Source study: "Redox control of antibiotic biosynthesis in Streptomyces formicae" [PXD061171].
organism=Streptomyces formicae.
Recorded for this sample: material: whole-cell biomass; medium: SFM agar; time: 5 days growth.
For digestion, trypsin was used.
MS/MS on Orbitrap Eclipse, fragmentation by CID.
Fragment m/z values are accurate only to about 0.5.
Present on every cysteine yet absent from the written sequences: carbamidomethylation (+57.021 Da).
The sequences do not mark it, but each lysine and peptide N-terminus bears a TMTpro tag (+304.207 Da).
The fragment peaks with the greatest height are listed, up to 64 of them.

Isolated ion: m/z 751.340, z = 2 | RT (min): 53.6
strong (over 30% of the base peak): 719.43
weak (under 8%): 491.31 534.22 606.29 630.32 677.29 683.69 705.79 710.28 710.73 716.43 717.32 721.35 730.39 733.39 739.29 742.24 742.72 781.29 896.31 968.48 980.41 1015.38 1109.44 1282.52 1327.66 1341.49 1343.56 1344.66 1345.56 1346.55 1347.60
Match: WDDCVEM[Oxidation]AR (confidence 0.90)
Mods: oxidation on M7
Backbone bonds with an ion: 5 of 8
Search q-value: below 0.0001
Order taken from the database: C4-V5, M7-R9
Peaks accounted for: 781.29 is y6 | 896.31 is y7 +D | 491.31 is b1 +W | 606.29 is b2 +D | 721.35 is b3 +D | 980.41 is b5 +CV | 1109.44 is b6 +E | 742.24 is parent-H2O²⁺